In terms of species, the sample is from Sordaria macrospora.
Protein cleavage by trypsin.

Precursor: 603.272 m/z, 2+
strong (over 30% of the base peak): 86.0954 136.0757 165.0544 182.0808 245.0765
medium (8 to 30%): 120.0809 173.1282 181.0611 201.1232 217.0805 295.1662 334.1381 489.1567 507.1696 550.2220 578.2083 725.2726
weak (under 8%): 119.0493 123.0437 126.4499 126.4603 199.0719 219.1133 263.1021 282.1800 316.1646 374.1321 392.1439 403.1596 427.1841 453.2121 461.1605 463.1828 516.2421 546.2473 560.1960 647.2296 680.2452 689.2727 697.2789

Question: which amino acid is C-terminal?
That is tyrosine (Y).

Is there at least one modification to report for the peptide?
No, none to report.

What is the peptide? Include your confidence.
DEFDAFVSLY
How sure: 99%

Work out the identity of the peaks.
182.0808 y_1+
295.1662 y_2+
245.0765 b_2+
392.1439 b_3+
507.1696 b_4+
578.2083 b_5+
725.2726 b_6+
374.1321 b_3-H2O+
489.1567 b_4-H2O+
560.1960 b_5-H2O+
217.0805 a_2+
697.2789 a_6+
173.1282 internal-SL-CO
201.1232 internal-SL
219.1133 internal-AF
263.1021 internal-FD
334.1381 internal-FDA
463.1828 internal-EFDA
86.0954 immonium L/I
120.0809 immonium F
136.0757 immonium Y